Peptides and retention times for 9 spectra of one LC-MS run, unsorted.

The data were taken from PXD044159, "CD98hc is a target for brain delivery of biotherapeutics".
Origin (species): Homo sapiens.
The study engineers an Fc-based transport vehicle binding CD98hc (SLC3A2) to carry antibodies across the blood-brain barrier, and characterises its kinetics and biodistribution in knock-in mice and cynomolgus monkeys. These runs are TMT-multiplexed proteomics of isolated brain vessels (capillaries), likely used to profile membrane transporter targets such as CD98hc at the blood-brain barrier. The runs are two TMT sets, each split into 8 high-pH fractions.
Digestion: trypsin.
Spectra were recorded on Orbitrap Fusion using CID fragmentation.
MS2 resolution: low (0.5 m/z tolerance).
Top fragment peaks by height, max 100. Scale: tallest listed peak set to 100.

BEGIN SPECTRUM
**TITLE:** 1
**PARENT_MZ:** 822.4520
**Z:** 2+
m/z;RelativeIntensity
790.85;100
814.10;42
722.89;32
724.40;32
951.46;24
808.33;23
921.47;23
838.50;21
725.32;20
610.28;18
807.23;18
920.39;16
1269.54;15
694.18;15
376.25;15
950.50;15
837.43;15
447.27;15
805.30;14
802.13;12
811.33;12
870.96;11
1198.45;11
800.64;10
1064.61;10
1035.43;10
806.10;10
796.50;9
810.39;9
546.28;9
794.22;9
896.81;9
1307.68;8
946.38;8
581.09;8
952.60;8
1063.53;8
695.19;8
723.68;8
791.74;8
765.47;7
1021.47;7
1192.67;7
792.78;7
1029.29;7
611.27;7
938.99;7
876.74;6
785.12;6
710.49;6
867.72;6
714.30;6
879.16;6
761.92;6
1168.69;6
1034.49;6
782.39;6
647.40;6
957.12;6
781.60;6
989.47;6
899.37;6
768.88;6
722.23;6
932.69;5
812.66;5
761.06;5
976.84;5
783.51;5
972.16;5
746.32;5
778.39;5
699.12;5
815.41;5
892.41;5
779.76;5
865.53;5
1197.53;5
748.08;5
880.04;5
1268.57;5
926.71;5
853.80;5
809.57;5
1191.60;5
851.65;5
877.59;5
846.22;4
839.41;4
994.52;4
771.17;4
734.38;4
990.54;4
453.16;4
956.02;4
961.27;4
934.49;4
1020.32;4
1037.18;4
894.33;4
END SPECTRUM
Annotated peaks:
  722.89 y10^2
  724.40 y4
  725.32 y4 iso1
  610.28 y3
  807.23 b7
  920.39 b8
  694.18 b6
  376.25 y1
  950.50 y6
  837.43 y5
  447.27 y2
  581.09 b5
  1063.53 y7
  695.19 b6 iso1
  611.27 y3 iso1
  1034.49 b9
  892.41 a8
  1197.53 b10
  1268.57 b11
  1191.60 y8
  453.16 b4
Assignment: AEHDQLLLNYAK(+229.16)
Match probability: 99%
Eluted at 73.3 min

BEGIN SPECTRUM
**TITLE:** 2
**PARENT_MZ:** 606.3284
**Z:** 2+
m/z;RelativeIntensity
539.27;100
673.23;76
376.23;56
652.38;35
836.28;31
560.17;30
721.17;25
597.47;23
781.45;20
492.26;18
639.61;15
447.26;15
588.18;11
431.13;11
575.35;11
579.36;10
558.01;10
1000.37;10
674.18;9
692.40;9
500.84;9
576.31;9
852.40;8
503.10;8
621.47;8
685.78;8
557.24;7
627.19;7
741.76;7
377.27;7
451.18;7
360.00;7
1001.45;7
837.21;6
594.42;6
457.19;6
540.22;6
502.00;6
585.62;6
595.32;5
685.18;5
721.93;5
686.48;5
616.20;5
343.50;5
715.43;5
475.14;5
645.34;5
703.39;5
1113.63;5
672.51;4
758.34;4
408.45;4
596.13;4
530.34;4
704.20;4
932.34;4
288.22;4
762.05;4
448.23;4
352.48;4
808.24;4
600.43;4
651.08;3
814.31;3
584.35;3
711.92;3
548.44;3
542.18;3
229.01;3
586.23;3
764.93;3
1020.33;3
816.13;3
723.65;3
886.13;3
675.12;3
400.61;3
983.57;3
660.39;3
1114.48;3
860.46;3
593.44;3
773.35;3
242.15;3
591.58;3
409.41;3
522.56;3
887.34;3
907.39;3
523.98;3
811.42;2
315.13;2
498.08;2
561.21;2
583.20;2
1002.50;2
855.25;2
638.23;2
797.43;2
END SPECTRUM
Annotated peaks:
  539.27 y2
  673.23 b6
  376.23 y1
  652.38 y3
  836.28 b7
  560.17 b5
  597.47 precursor-H2O^2
  781.45 y4
  492.26 y6^2
  431.13 b4
  674.18 b6 iso1
  852.40 y5
  377.27 y1 iso1
  360.00 b3
  837.21 b7 iso1
  540.22 y2 iso1
  542.18 b5-H2O
  229.01 b2
  983.57 y6
  561.21 b5 iso1
Assignment: DIMAEIYK(+229.16)
Match probability: 99%
Eluted at 108.9 min

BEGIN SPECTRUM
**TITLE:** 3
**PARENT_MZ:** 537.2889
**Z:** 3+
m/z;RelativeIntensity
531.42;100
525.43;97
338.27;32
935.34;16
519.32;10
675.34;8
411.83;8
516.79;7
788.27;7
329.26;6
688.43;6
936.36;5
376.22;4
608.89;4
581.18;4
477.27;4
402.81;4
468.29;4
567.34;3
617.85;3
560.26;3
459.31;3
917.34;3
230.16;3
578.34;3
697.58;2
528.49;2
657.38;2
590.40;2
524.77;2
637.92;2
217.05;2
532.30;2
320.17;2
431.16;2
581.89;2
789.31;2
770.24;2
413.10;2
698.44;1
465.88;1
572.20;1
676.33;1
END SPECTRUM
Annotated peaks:
  531.42 precursor-H2O^3
  525.43 y7^2
  338.27 b6^2
  935.34 b8
  411.83 y5^2
  788.27 b7
  688.43 y10-H2O^2
  936.36 b8 iso1
  376.22 y1
  608.89 b11-H2O^2
  477.27 y2
  567.34 b10^2
  617.85 b11^2
  917.34 b8-H2O
  578.34 y3
  697.58 y10^2
  657.38 y4-H2O
  590.40 y8^2
  217.05 b2
  431.16 b4
  789.31 b7 iso1
Assignment: TDTLEDLFPTTK(+229.16)
Match probability: 98%
Eluted at 135.7 min

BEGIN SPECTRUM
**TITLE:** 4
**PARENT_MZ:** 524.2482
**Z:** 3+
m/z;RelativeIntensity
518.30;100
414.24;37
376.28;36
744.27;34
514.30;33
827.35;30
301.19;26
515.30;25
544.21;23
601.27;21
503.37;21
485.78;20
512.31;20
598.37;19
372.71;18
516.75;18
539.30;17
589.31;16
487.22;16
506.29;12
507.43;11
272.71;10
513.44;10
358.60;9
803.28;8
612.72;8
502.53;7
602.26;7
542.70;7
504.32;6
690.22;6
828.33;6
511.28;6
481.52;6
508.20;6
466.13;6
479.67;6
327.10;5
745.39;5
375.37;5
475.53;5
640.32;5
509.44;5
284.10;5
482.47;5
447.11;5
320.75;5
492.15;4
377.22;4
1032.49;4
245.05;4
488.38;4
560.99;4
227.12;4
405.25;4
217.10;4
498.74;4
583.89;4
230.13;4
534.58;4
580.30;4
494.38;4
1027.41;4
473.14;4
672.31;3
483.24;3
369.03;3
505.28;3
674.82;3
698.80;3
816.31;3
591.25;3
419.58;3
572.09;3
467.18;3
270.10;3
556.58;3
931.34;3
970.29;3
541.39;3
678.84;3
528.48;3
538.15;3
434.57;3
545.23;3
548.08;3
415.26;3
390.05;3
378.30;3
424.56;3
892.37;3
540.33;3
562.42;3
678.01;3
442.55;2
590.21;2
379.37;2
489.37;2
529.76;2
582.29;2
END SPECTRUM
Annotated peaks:
  518.30 precursor-H2O^3
  414.24 y8^2
  744.27 b4
  514.30 b7^2
  827.35 y8
  301.19 y6^2
  544.21 y5
  601.27 y6
  485.78 b6^2
  372.71 b4^2
  487.22 b2
  272.71 y5^2
  602.26 y6 iso1
  828.33 y8 iso1
  327.10 b1
  745.39 b4 iso1
  447.11 y4
  488.38 b2 iso1
  1027.41 b7
  545.23 y5 iso1
Assignment: (+229.16)-PC(+57.02)PC(+57.02)PEGPGSQR
Match probability: 99%
Eluted at 23.4 min

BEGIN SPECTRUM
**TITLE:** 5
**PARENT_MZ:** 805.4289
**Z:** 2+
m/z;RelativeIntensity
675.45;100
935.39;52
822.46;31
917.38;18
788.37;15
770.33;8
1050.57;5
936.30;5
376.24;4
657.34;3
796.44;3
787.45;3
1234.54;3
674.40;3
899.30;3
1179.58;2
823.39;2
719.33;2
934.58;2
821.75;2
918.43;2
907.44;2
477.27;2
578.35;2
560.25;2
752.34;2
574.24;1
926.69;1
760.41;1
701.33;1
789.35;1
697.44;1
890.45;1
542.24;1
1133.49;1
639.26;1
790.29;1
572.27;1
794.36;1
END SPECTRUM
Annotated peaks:
  675.45 y4
  935.39 b8
  822.46 y5
  917.38 b8-H2O
  788.37 b7
  770.33 b7-H2O
  1050.57 y7
  936.30 b8 iso1
  376.24 y1
  796.44 precursor-H2O^2
  1234.54 b11
  1179.58 y8
  823.39 y5 iso1
  918.43 b8-H2O iso1
  477.27 y2
  578.35 y3
  789.35 b7 iso1
  1133.49 b10
Assignment: TDTLEDLFPTTK(+229.16)
Match probability: 99%
Eluted at 135.7 min

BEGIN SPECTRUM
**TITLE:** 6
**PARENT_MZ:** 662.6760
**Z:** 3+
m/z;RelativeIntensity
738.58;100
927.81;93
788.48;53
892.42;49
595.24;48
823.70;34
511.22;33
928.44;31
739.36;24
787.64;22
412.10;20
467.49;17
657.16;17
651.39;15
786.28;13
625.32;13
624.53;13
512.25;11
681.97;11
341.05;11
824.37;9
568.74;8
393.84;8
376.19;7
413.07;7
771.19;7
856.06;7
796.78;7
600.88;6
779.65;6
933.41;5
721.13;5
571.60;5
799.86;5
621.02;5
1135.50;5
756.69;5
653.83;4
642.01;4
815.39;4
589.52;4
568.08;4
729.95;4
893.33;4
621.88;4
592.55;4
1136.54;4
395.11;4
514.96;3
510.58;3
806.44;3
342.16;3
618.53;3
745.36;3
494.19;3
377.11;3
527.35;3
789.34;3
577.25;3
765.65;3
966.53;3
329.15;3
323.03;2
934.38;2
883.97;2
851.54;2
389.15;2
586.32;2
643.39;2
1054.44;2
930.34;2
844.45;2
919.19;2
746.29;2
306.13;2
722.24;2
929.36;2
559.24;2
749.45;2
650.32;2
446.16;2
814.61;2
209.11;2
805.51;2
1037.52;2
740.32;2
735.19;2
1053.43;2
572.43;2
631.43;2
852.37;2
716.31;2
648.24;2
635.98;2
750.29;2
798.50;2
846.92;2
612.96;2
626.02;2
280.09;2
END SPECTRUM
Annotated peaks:
  738.58 b11^2
  927.81 b15^2
  892.42 b14^2
  823.70 b13^2
  511.22 y5
  787.64 b12^2
  412.10 y4
  467.49 b6^2
  657.16 b4
  786.28 b5
  625.32 b9^2
  512.25 y5 iso1
  681.97 b10^2
  341.05 y3
  413.07 y4 iso1
  600.88 y11^2
  933.41 b6
  1135.50 b8
  1136.54 b8 iso1
  527.35 y10^2
  966.53 y9
  329.15 b1
  934.38 b6 iso1
  851.54 y8
  586.32 b3
Assignment: (+229.16)-VEQAEFSDLNLVAHAN
Match probability: 99%
Eluted at 132.3 min

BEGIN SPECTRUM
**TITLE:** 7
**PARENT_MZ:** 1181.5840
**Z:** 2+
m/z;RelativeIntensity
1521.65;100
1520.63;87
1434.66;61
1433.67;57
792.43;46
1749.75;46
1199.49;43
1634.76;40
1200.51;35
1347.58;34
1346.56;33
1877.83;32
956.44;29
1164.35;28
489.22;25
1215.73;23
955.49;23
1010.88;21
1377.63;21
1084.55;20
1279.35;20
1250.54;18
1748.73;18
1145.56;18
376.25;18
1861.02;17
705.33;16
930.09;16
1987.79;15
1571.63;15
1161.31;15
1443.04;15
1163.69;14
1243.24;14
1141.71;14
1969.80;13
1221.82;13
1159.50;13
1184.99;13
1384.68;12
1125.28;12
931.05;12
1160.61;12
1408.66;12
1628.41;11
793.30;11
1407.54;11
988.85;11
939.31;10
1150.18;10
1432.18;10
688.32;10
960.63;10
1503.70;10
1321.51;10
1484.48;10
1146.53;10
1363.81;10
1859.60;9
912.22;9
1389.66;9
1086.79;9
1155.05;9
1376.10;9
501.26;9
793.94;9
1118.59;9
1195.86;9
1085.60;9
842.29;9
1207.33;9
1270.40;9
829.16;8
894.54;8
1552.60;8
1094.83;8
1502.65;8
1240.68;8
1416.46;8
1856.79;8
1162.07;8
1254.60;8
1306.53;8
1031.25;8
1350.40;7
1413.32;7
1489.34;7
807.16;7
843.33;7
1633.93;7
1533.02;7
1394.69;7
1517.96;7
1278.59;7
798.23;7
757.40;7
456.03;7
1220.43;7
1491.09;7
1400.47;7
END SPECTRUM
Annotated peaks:
  1521.65 y11 iso1
  1520.63 y11
  1434.66 y10 iso1
  1433.67 y10
  792.43 y5
  1199.49 y8
  1200.51 y8 iso1
  1347.58 y9 iso1
  1346.56 y9
  489.22 y2
  955.49 y6
  1084.55 y7
  1250.54 a12
  1748.73 y13
  1145.56 b11-H2O
  376.25 y1
  705.33 y4
  1969.80 b18-NH3
  1408.66 b13 iso1
  793.30 y5 iso1
  1407.54 b13
  688.32 y4-NH3
  1146.53 b11-H2O iso1
  1085.60 y7 iso1
  842.29 b8
  1552.60 b14-H2O
  1502.65 y11-H2O
  1856.79 b17-NH3
  1633.93 y12
  1278.59 b12
Assignment: LGESVQDLSSFDEYSSELK(+229.16)
Match probability: 99%
Eluted at 137.9 min

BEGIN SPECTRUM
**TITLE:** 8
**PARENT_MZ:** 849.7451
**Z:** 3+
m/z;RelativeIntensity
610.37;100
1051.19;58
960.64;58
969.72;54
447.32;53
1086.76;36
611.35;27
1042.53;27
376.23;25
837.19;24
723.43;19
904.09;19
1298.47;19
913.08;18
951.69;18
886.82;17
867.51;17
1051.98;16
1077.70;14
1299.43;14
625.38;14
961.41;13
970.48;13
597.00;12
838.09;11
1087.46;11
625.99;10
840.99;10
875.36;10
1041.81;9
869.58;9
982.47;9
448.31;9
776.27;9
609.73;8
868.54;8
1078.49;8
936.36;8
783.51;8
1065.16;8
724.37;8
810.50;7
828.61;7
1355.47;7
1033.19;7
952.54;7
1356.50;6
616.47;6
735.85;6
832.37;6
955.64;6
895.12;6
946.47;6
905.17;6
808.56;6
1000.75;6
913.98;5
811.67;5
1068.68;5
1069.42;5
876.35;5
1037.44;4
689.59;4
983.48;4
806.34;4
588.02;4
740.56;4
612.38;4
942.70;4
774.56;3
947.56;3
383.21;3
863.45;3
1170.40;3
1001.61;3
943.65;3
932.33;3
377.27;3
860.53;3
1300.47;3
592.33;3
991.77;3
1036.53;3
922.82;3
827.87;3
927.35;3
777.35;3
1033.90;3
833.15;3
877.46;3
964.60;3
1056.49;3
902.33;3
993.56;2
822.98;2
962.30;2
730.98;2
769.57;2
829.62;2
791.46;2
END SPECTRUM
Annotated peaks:
  610.37 y3
  1051.19 b20^2
  960.64 b19-H2O^2
  969.72 b19^2
  447.32 y2
  1086.76 b21^2
  611.35 y3 iso1
  376.23 y1
  837.19 y14^2
  723.43 y4
  904.09 b18-H2O^2
  1298.47 b12
  913.08 b18^2
  886.82 y15^2
  867.51 y6
  1299.43 b12 iso1
  625.38 y10^2
  597.00 y9^2
  840.99 b16^2
  875.36 b8
  869.58 b17^2
  982.47 y7
  448.31 y2 iso1
  776.27 b7
  868.54 y6 iso1
  1065.16 y18^2
  724.37 y4 iso1
  810.50 y5
  1355.47 b13
  1356.50 b13 iso1
  808.56 y13^2
  811.67 y5 iso1
  1069.42 b10
  876.35 b8 iso1
  983.48 y7 iso1
  1170.40 b11
  932.33 b9
  377.27 y1 iso1
  592.33 y3-H2O
  777.35 b7 iso1
Assignment: DDGMEEVVGHTQGPLDGSLYAK(+229.16)
Match probability: 99%
Eluted at 119.1 min

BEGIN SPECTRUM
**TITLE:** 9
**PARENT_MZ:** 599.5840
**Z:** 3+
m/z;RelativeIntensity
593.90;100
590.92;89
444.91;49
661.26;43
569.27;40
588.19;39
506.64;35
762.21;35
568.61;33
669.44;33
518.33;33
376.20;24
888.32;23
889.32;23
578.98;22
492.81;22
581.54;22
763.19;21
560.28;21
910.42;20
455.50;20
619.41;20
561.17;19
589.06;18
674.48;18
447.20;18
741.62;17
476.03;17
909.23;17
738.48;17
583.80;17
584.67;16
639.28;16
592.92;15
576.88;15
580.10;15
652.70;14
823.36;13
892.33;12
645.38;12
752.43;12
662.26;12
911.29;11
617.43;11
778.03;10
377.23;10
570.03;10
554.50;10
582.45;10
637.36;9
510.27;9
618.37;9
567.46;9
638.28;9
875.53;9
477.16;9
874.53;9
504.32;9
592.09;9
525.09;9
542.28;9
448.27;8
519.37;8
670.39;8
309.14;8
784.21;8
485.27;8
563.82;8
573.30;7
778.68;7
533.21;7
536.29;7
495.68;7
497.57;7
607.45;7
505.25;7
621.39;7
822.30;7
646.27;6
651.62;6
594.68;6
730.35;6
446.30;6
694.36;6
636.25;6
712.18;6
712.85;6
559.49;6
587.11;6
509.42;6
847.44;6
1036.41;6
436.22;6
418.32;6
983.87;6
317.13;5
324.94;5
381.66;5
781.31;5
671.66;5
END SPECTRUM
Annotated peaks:
  593.90 precursor-H2O^3
  444.91 b6^2
  661.26 y5
  588.19 b9-H2O^2
  762.21 y6
  568.61 b8^2
  518.33 b7^2
  888.32 b6
  763.19 y6 iso1
  741.62 b11^2
  476.03 y3
  909.23 y7
  576.88 y9^2
  645.38 b4
  662.26 y5 iso1
  485.27 b3
  646.27 b4 iso1
  587.11 y4-NH3
  381.66 y6^2
Assignment: (+229.16)-GPTC(+57.02)NEFTGQC(+57.02)HC(+57.02)
Match probability: 99%
Eluted at 36.1 min